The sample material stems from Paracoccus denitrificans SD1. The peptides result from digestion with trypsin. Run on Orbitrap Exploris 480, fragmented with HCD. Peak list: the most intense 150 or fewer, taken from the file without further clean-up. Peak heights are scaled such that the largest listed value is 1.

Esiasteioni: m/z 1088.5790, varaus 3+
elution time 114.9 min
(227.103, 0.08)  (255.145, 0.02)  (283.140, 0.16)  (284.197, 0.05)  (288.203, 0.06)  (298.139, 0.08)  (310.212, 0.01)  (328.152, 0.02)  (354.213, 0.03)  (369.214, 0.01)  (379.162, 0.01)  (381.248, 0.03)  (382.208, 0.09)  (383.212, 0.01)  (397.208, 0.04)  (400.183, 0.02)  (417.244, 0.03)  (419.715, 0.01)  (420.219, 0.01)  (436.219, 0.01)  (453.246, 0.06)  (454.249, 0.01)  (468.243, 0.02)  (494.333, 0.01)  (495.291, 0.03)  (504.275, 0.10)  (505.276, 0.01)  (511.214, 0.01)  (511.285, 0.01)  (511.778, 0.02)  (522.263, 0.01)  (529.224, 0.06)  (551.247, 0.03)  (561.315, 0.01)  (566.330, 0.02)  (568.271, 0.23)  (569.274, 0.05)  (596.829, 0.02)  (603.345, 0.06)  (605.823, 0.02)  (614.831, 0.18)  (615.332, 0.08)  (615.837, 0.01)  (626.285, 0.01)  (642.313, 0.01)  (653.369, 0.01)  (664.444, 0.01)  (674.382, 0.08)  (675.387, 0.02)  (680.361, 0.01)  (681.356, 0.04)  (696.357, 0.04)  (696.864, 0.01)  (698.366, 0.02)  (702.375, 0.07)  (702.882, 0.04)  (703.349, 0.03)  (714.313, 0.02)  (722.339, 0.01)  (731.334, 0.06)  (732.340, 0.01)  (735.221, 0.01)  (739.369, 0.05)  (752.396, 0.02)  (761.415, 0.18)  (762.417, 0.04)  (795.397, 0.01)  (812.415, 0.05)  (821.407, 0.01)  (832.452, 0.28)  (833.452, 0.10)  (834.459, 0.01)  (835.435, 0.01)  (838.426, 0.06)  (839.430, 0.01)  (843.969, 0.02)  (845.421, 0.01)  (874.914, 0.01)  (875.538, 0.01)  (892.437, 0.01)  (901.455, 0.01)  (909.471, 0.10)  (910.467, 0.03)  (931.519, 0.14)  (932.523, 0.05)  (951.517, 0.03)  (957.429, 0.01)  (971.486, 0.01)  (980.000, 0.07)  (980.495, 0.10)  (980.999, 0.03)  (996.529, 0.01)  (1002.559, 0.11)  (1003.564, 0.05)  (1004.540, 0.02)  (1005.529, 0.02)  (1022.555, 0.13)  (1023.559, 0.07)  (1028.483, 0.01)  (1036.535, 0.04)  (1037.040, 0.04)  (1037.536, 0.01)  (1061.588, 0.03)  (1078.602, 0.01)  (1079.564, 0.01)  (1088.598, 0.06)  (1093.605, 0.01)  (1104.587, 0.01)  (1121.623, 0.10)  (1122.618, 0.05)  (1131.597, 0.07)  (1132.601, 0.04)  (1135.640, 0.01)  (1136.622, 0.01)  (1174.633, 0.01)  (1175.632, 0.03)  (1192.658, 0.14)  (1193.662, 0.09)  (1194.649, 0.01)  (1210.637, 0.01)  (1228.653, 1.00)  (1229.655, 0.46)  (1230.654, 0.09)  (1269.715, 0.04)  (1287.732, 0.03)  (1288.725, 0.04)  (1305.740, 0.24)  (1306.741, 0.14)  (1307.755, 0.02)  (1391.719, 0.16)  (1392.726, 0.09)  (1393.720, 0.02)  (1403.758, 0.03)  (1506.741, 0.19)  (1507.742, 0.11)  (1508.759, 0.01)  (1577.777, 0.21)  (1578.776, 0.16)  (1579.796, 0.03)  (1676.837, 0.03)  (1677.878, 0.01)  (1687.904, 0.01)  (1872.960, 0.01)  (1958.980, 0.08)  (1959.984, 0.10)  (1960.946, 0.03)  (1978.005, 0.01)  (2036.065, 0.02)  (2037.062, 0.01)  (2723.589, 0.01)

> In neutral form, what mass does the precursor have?
Neutral mass: 3262.715 Da; formula: (m/z − 1.00728) × 3.

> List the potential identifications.
GILPETSNPIVALPANVADYPEAVASAVSELR
Estimated confidence: 99%

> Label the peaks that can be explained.
227.103 is internal PE, 283.140 is internal PAN, 284.197 is b_3, 288.203 is y_2, 298.139 is internal PEA, 310.212 is internal PIV, 328.152 is internal PET, 381.248 is b_4, 382.208 is internal PANV, 383.212 is internal PANV+i, 397.208 is internal PEAV, 400.183 is internal TSNP, 417.244 is y_3, 453.246 is internal PANVA, 454.249 is internal PANVA+i, 468.243 is internal PEAVA, 494.333 is internal PIVAL, 504.275 is y_4, 505.276 is y_4+i, 529.224 is internal PETSN, 568.271 is internal PANVAD, 569.274 is internal PANVAD+i, 603.345 is y_5, 605.823 is y_12-18^2, 614.831 is y_12^2, 615.332 is y_12^2+i, 615.837 is y_12^2+2i, 674.382 is y_6, 675.387 is y_6+i, 680.361 is b_7-18, 696.357 is y_13^2, 696.864 is y_13^2+i, 698.366 is b_7, 761.415 is y_7, 762.417 is y_7+i, 795.397 is b_8-17, 812.415 is b_8, 832.452 is y_8, 833.452 is y_8+i, 834.459 is y_8+2i, 892.437 is b_9-17, 909.471 is b_9, 910.467 is b_9+i, 931.519 is y_9, 932.523 is y_9+i, 971.486 is y_19-17^2, 980.000 is y_19^2, 980.495 is y_19^2+i, 980.999 is y_19^2+2i, 1002.559 is y_10, 1003.564 is y_10+i, 1004.540 is b_10-18, 1005.529 is b_10-17, 1022.555 is b_10, 1023.559 is b_10+i, 1036.535 is y_20^2, 1037.040 is y_20^2+i, 1037.536 is y_20^2+2i, 1104.587 is b_11-17, 1121.623 is b_11, 1122.618 is b_11+i, 1131.597 is y_11, 1132.601 is y_11+i, 1174.633 is b_12-18, 1175.632 is b_12-17, 1192.658 is b_12, 1193.662 is b_12+i, 1210.637 is y_12-18, 1228.653 is y_12, 1229.655 is y_12+i, 1230.654 is y_12+2i, 1287.732 is b_13-18, 1288.725 is b_13-17, 1305.740 is b_13, 1306.741 is b_13+i, 1307.755 is b_13+2i, 1391.719 is y_13, 1392.726 is y_13+i, 1393.720 is y_13+2i, 1506.741 is y_14, 1507.742 is y_14+i, 1577.777 is y_15, 1578.776 is y_15+i, 1676.837 is y_16, 1958.980 is y_19, 1959.984 is y_19+i, 2036.065 is b_20, 2037.062 is b_20+i

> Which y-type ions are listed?
y2, y3, y4, y5, y6, y7, y8, y9, y10, y11, y12, y13, y14, y15, y16, y19 and y20.

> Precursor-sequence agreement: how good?
m/z calculated: 1088.5768. Resulting error: +2.0 ppm.

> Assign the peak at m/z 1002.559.
Ion y_10 is the peak at m/z 1002.559: the last 10 residues (AVASAVSELR), charge 1+.